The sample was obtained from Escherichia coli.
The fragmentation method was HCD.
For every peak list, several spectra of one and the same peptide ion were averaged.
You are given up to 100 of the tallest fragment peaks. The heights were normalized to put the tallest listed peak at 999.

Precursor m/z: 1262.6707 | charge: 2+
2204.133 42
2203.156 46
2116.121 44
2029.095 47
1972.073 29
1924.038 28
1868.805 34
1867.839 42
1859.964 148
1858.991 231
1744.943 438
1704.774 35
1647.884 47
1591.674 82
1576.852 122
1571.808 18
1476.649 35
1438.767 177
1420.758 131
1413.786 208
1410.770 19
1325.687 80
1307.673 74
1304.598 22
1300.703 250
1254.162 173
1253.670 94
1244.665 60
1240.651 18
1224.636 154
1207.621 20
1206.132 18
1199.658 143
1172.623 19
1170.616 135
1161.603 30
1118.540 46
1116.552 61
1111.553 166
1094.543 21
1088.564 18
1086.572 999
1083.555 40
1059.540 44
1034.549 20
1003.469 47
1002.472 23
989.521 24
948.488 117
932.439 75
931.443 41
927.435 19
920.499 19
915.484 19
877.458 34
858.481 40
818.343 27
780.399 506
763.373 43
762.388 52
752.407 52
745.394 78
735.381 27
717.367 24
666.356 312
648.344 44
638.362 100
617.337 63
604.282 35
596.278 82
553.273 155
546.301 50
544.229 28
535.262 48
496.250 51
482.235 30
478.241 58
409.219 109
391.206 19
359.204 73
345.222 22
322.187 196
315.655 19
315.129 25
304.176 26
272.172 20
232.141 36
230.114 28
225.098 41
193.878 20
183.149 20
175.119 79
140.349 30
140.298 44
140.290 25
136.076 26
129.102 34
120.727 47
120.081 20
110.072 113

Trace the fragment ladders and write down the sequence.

The neutral mass of the precursor (m/z 1262.6707, 2+) is 2523.327 Da.

From the C-terminus, the y series, with water plus one proton (19.018) as its origin:
y1 175.119: +156.101 = R
y2 232.141: +57.022 = G
y3 345.222: +113.081 = L/I
y5 546.301: +201.079 = possibly N + S (order not shown)
y6 617.337: +71.036 = A
y7 745.394: +128.057 = Q
y8 858.481: +113.087 = L/I
y9 989.521: +131.040 = M
y10 1086.572: +97.051 = P
y11 1199.658: +113.086 = L/I
y12 1300.703: +101.045 = T
y13 1413.786: +113.083 = L/I
y14 1576.852: +163.066 = Y
y15 1647.884: +71.032 = A
y16 1744.943: +97.059 = P
y17 1858.991: +114.048 = N
y18 1972.073: +113.082 = L/I
y19 2029.095: +57.022 = G
y20 2116.121: +87.026 = S
y21 2203.156: +87.035 = S
The gap from the last y ion to the whole peptide (MH+) is 321.18, which corresponds to a gap that this step does not resolve

The b ions, taken from the N-terminus, build up from a proton (1.007):
b 322.187: +321.180 = a gap that this step does not resolve
b 409.219: +87.032 = S
b 496.250: +87.031 = S
b 553.273: +57.023 = G
b 666.356: +113.083 = L/I
b 780.399: +114.043 = N
b 877.458: +97.059 = P
b 948.488: +71.030 = A
b 1111.553: +163.065 = Y
b 1224.636: +113.083 = L/I
b 1325.687: +101.051 = T
b 1438.767: +113.080 = L/I

Combined: [gap 321.180]SSGLNPAYLTLPMLQA[gap 201.079]LGR. These steps give only the mass of each gap. Leu and Ile weigh the same, so both are written L.

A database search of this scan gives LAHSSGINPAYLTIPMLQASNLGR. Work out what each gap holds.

LAH weighs 321.180, for the gap of 321.180.
SN weighs 201.075, for the gap of 201.079.
The peptide's calculated mass is 2523.327 Da.

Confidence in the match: 0.99
Fragment matches: {"y1": 175.12, "y2": 232.14, "y3": 345.22, "y5": 546.30, "y6": 617.34, "y7": 745.39, "y8": 858.48, "y9": 989.52, "y10": 1086.57, "y11": 1199.66, "y12": 1300.70, "y13": 1413.79, "y14": 1576.85, "y15": 1647.88, "y16": 1744.94, "y17": 1858.99, "y18": 1972.07, "y19": 2029.10, "y20": 2116.12, "y21": 2203.16, "y22^2": 1170.62, "y23^2": 1206.13, "b3": 322.19, "b4": 409.22, "b5": 496.25, "b6": 553.27, "b7": 666.36, "b8": 780.40, "b9": 877.46, "b10": 948.49, "b11": 1111.55, "b12": 1224.64, "b13": 1325.69, "b14": 1438.77, "y22-18^2": 1161.60, "b3-18": 304.18, "b4-18": 391.21, "b5-18": 478.24, "b6-18": 535.26, "b7-18": 648.34, "b8-18": 762.39, "b8-17": 763.37, "b12-17": 1207.62, "b13-18": 1307.67, "b14-18": 1420.76, "a7": 638.36, "a8": 752.41, "a10": 920.50, "a11": 1083.56, "a14": 1410.77, "p-18^2": 1253.67, "p-17^2": 1254.16, "internal HS": 225.10, "imm. H": 110.07, "imm. Y": 136.08, "y21+i": 2204.13}